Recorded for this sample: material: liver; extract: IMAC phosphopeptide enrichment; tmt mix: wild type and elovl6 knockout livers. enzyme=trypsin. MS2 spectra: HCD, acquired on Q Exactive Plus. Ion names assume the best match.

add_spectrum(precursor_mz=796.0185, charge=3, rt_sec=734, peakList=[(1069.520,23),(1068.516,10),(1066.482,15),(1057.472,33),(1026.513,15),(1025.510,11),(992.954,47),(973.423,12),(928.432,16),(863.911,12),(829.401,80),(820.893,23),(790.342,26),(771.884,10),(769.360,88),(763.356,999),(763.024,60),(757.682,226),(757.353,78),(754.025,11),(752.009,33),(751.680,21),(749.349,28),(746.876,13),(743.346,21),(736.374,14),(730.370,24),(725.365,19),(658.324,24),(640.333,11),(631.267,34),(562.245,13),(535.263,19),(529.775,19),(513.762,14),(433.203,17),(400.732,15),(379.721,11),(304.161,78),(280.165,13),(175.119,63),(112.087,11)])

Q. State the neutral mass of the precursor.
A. 2385.034 Da, found by subtracting 1.00728 from the m/z and multiplying the difference by 3.

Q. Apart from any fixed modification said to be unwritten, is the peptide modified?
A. Yep: a TMT 6/10/11-plex tag on the N-terminus and phosphorylation on S12.

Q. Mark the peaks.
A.
112.087 Imm-R-NH3
175.119 y1
304.161 y2
400.732 b4^2
433.203 y3
529.775 b6^2
562.245 y4
631.267 y5-H3PO4
658.324 b8^2
763.356 precursor-H3PO4^3
771.884 b10^2
790.342 precursor-NH3^3
820.893 b11-NH3^2
829.401 b11^2
863.911 b12-H3PO4^2
928.432 b13-H3PO4^2
973.423 y8-H3PO4
992.954 b14-H3PO4^2
1057.472 b15-H3PO4^2

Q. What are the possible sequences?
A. [TMT6plex]-EREREEQEINDS[Phospho]EEER (prob. 99%)

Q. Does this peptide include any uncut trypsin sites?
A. 2; cleavage was missed after R2 and R4.

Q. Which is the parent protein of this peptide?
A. Heterogeneous nuclear ribonucleoproteins C1/C2 isoform X1 (hnrnpc, A0AB32TXW0), residues 338 to 353.

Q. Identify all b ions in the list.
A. b4, b6, b8, b10 and b11.